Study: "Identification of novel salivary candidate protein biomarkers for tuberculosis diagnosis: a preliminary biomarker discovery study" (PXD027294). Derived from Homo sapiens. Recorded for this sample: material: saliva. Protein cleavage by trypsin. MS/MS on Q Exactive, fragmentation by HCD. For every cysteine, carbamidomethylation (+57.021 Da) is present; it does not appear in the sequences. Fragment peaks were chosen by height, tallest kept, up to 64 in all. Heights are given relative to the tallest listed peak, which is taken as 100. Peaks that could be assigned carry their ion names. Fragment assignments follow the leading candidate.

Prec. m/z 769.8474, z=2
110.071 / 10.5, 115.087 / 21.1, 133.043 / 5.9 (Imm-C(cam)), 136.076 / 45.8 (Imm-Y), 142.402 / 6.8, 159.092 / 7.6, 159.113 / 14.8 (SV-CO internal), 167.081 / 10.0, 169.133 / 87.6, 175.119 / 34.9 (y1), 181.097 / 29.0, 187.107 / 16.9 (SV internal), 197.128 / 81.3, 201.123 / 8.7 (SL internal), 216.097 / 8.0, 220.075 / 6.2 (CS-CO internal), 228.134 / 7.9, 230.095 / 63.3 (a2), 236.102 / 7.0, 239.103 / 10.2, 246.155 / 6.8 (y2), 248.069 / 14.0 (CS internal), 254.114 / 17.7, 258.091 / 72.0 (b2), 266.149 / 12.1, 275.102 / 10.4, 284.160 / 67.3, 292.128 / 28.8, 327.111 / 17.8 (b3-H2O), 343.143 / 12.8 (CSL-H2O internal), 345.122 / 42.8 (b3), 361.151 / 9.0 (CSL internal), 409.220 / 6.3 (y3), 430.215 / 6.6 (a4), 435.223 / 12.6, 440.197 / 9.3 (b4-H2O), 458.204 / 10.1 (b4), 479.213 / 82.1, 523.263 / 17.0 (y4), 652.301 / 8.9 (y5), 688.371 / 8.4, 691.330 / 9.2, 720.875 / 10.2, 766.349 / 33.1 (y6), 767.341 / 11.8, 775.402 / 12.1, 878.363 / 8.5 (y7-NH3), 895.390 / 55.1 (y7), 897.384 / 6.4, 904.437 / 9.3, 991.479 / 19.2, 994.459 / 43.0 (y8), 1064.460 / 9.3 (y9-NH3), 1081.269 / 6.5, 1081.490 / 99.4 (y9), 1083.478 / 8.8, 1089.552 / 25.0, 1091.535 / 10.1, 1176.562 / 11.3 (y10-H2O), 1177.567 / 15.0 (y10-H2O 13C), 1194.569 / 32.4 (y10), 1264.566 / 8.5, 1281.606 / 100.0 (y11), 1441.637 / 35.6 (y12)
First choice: PCSLSVENENYAR
Chance of being right: 0.99
Modified residues: only the fixed ones | Molecular formula: C63H99N19O24S | Matched intensity: 57% | Bonds covered: 12 of 12 | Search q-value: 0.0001 | Protein: Mucin-5B (MUC5B, Q9HC84) | Position in protein: 607-619 | Observed mass: 1537.680 Da | Termini: one end was not made by the enzyme | Order taken from the database: none